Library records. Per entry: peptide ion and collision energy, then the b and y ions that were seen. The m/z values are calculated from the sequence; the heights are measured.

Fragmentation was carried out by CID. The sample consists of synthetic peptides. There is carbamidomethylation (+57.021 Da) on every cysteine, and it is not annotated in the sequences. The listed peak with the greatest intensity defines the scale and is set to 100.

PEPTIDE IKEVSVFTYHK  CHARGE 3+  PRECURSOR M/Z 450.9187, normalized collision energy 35
1109.563/1 y9
1067.577/1 b9
980.520/1 y8
904.514/1 b8
881.452/6 y7
803.466/3 b7
794.420/2 y6
695.351/33 y5
656.398/24 b6
619.332/35 y10^2
602.822/14 b10^2
557.329/11 b5
555.285/100 y9^2
548.283/36 y4
490.764/9 y8^2
470.297/2 b4
447.235/1 y3
441.229/19 y7^2
402.237/3 b7^2
397.713/7 y6^2
371.229/3 b3
348.179/45 y5^2
328.703/3 b6^2
284.172/3 y2
279.168/2 b5^2
274.645/6 y4^2
242.186/9 b2
224.121/1 y3^2
147.113/3 y1
142.589/1 y2^2

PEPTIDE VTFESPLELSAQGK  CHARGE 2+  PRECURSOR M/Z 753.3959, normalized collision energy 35
1406.716/1 y13
1359.679/1 b13
1305.668/14 y12
1302.658/7 b12
1174.599/2 b11
1158.600/18 y11
1103.562/4 b10
1029.557/72 y10
1016.530/12 b9
942.525/100 y9
903.446/9 b8
845.473/5 y8
774.403/4 b7
732.389/13 y7
703.862/6 y13^2
661.319/1 b6
653.338/69 y12^2
603.346/20 y6
579.804/1 y11^2
564.266/12 b5
515.282/7 y10^2
490.262/28 y5
477.234/13 b4
471.766/3 y9^2
423.240/1 y8^2
403.230/8 y4
366.698/1 y7^2
348.192/1 b3
332.193/4 y3

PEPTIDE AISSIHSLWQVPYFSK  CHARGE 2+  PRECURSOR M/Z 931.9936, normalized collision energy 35
1716.874/2 b15
1678.859/2 y14
1629.842/6 b14
1591.827/1 y13
1504.795/2 y12
1482.774/5 b13
1391.711/34 y11
1319.711/2 b12
1254.652/42 y10
1222.658/100 b11
1167.620/17 y9
1123.589/25 b10
1054.536/38 y8
995.531/16 b9
896.475/3 y15^2
868.456/15 y7
858.941/2 b15^2
839.933/20 y14^2
815.425/2 b14^2
809.452/15 b8
796.417/8 y13^2
752.901/4 y12^2
741.891/3 b13^2
740.398/19 y6
696.367/22 b7
696.359/22 y11^2
660.359/3 b12^2
641.329/91 y5
611.833/1 b11^2
609.336/12 b6
584.313/1 y9^2
562.298/1 b10^2
544.277/3 y4
498.269/1 b9^2
472.277/2 b5
405.229/1 b8^2
381.213/7 y3
359.193/1 b4
272.160/1 b3

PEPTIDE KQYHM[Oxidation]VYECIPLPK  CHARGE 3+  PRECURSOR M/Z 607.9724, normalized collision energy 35
1368.608/3 b10
1265.627/2 y10
1118.591/20 y9
1095.493/3 b8
1019.523/100 y8
966.450/9 b7
856.460/89 y7
847.407/81 y13^2
838.402/76 b13^2
803.387/31 b6
789.876/96 b12^2
783.378/37 y12^2
733.334/29 b11^2
727.417/84 y6
704.318/11 b5
701.846/24 y11^2
684.807/100 b10^2
633.317/23 y10^2
628.265/50 b9^2
567.386/29 y5
559.799/18 y9^2
557.283/51 b4
548.250/88 b8^2
510.265/21 y8^2
483.729/99 b7^2
454.302/90 y4
420.224/8 b3
402.197/89 b6^2
364.212/11 y6^2
357.250/16 y3
352.663/58 b5^2
284.197/4 y5^2
279.145/8 b4^2
257.161/3 b2
244.166/54 y2
210.616/2 b3^2

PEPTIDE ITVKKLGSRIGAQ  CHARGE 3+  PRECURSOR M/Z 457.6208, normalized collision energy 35
1096.720/1 b10
983.636/1 b9
929.553/3 y9
801.458/7 y8
740.503/1 b7
688.374/12 y7
683.481/1 b6
631.352/6 y6
629.385/70 y12^2
612.893/75 b12^2
578.862/100 y11^2
577.374/6 b11^2
570.397/27 b5
548.864/2 b10^2
544.320/2 y5
529.327/23 y10^2
492.322/4 b9^2
465.280/8 y9^2
414.271/9 b8^2
401.233/6 y8^2
388.219/3 y4
370.755/2 b7^2
344.690/1 y7^2
342.244/3 b6^2
316.180/1 y6^2
314.207/1 b3
285.702/1 b5^2
275.135/1 y3
218.114/1 y2
215.139/14 b2
147.076/9 y1

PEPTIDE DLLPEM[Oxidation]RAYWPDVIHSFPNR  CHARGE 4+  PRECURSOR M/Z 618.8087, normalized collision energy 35
1367.686/1 y11
1291.614/1 b10
1181.606/1 y10
1122.555/1 y18^2
1105.535/1 b9
1044.006/1 b17^2
1017.486/1 y16^2
952.965/1 y15^2
942.471/1 b8
926.956/1 b15^2
879.447/1 y14^2
858.427/1 b14^2
801.885/1 b13^2
786.400/1 y19^3
766.705/1 b19^3
765.878/4 y12^2
757.374/2 y6
715.333/1 b6
711.011/100 y17^3
694.837/1 b11^2
684.346/5 y11^2
678.660/1 y16^3
647.317/2 b16^3
646.311/4 b10^2
635.646/2 y15^3
618.307/1 b15^3
591.307/12 y10^2
553.271/3 b9^2
542.780/1 y9^2
534.600/7 y13^3
510.921/1 y12^3
485.267/3 y8^2
471.739/1 b8^2
439.255/1 b4
436.221/1 b7^2
394.540/1 y10^3
386.215/1 y3
379.191/1 y6^2
362.189/1 y9^3
342.202/18 b3
267.145/1 y4^2
253.130/1 y6^3
229.118/17 b2